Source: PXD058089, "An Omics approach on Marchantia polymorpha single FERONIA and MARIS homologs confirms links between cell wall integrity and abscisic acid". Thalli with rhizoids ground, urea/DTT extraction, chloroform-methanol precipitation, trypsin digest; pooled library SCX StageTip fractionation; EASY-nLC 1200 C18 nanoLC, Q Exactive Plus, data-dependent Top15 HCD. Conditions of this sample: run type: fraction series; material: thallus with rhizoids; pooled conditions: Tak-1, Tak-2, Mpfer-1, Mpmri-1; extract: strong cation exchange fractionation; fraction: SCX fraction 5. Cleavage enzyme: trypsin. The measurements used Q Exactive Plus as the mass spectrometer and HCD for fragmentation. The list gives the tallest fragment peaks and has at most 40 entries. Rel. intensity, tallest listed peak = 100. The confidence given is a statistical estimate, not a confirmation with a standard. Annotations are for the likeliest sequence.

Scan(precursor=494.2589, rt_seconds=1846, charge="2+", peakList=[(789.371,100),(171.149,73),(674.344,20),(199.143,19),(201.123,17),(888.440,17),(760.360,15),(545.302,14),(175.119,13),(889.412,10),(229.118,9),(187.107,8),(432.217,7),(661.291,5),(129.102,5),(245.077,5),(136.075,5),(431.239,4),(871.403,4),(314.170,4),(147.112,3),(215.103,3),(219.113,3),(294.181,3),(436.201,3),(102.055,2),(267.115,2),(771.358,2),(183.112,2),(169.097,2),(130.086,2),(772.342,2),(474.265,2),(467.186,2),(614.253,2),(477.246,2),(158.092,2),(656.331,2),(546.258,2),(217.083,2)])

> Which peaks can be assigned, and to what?
y1	175.119
y3	432.217
y4	545.302
y5	674.344
y6	789.371
y7	888.440
b2	199.143
b3	314.170
y1-NH3	158.092
y5-H2O	656.331
y6-H2O	771.358
y6-NH3	772.342
a2	171.149
VD-CO internal	187.107
VD internal	215.103
DE-CO internal	217.083
DE internal	245.077
imm. E	102.055

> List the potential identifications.
VVDELQER
Estimated confidence: 0.99
Could also be: n/a

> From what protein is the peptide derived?
Amine oxidase domain-containing protein (Mp_7g04870, A0AAF6BW84), residues 229 to 236; number of other genes with the same peptide: 1.

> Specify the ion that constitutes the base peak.
The peak at m/z 789.371 is y6: the last 6 residues (DELQER), charge 1+.

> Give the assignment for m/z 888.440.
m/z 888.440 is assigned as y7, that is, the last 7 residues (VDELQER), charge 1+.

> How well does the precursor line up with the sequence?
Calc. m/z 494.2589, error 0.0 ppm.